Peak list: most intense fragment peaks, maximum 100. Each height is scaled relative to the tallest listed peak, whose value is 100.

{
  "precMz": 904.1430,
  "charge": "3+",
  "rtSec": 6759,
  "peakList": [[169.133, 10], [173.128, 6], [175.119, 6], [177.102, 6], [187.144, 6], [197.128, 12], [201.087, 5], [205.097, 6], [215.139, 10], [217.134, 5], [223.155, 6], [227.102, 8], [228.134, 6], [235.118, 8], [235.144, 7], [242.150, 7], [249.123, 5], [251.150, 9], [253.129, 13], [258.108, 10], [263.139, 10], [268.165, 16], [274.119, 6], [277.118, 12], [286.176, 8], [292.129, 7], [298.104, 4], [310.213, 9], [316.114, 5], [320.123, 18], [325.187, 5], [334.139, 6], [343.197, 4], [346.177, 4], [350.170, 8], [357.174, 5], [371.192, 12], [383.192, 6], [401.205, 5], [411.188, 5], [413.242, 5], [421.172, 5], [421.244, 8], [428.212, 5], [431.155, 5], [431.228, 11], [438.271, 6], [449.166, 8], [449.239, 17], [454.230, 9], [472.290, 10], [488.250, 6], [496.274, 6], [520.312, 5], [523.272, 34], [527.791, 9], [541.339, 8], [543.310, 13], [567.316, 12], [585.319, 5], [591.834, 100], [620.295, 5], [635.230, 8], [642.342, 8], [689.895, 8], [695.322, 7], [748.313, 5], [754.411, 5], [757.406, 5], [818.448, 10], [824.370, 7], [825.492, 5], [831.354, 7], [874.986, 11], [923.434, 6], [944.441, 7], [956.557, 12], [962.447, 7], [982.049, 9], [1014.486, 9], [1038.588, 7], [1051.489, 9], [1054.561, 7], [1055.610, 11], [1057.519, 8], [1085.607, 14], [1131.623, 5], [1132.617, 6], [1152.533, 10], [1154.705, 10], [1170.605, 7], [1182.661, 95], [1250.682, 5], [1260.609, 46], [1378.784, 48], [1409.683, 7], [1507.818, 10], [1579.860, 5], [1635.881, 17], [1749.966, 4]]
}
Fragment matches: 541.339 is y5, 825.492 is y7, 1085.607 is y9, 543.310 is y9 2+, 1182.661 is y10, 591.834 is y10 2+, 1378.784 is y12, 689.895 is y12 2+, 1507.818 is y13, 754.411 is y13 2+, 1635.881 is y15, 818.448 is y15 2+, 874.986 is y16 2+, 982.049 is y18 2+, 1038.588 is y19 2+, 1131.623 is y21 2+, 320.123 is b3, 449.166 is b4, 635.230 is b6, 748.313 is b7, 962.447 is b9, 431.155 is b4-H2O, 831.354 is b8-H2O, 944.441 is b9-H2O, 1057.519 is b10-H2O, 292.129 is a3, 421.172 is a4, 169.133 is internal PV-CO, 177.102 is internal GF-CO, 187.144 is internal IT-CO, 197.128 is internal PV, 201.087 is internal AE, 205.097 is internal GF, 215.139 is internal IT, 227.102 is internal EP, 242.150 is internal IGA, 249.123 is internal FE-CO, 258.108 is internal GAE, 277.118 is internal FE, 298.104 is internal EGE-H2O, 316.114 is internal EGE, 334.139 is internal GFE, 371.192 is internal IGAE, 401.205 is internal GEIT
Putative peptide: DGFEGEITLIGAEPVPPYQRPPLSK - 99%
PTMs: none
Molecular formula: C124H192N30O38
Explained intensity: 54%
Protein match: Pyridine nucleotide-disulfide oxidoreductase family protein (SPO3737, Q5LM27)
Location: 23-47
Protein's organism: Ruegeria pomeroyi
Order not shown by the fragments: D1-F3, G5-E6, T8-L9, G11-A12, P14-V15, P17-Y18, Q19-R20, P21-K25

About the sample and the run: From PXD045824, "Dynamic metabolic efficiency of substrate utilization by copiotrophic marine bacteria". Organisms in this study: Alteromonas macleodii and Ruegeria pomeroyi DSS-3. Experimental condition: strain: DSS-3; material: cells; medium: acetate. The peptides result from digestion with trypsin. These spectra were measured on Orbitrap Fusion.